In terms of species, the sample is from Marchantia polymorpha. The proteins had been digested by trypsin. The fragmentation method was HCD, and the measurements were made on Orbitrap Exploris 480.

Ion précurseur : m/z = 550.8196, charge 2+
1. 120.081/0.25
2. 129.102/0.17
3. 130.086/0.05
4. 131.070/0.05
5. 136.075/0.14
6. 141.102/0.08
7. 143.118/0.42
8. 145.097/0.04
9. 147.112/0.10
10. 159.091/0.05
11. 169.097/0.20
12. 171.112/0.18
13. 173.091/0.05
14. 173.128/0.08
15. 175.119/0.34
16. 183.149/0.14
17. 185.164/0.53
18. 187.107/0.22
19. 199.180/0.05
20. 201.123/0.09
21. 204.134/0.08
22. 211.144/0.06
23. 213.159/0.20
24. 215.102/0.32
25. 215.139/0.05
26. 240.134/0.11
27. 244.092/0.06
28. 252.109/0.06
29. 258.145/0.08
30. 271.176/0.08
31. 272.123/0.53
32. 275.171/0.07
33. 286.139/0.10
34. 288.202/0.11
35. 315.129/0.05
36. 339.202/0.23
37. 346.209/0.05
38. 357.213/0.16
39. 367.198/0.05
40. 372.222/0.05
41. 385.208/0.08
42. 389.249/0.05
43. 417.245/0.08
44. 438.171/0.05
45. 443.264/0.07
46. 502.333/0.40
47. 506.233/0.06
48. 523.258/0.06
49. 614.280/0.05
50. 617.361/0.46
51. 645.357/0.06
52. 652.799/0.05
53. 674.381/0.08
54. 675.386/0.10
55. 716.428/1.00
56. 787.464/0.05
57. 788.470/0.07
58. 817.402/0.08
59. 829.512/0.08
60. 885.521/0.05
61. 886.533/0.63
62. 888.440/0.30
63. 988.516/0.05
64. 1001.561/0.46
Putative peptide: VDGIVDLTIR
Match confidence: firm
Modified residues: none
Chemical formula: C48H85N13O16
Backbone bonds with an ion: 9 of 9
Measured neutral mass: 1099.625 Da
Residues the ladder does not order: none
Labelled peaks:
  143.118 int(GI-CO)
  171.112 int(GI)
  175.119 y1
  185.164 int(IV-CO)
  187.107 a2
  213.159 int(IV)
  215.102 b2
  215.139 int(LT)
  271.176 y2-NH3
  272.123 b3
  286.139 int(DGI)
  288.202 y2
  357.213 a4
  367.198 b4-H2O
  372.222 y3-NH3
  385.208 b4
  389.249 y3
  502.333 y4
  617.361 y5
  716.428 y6
  829.512 y7
  886.533 y8
  1001.561 y9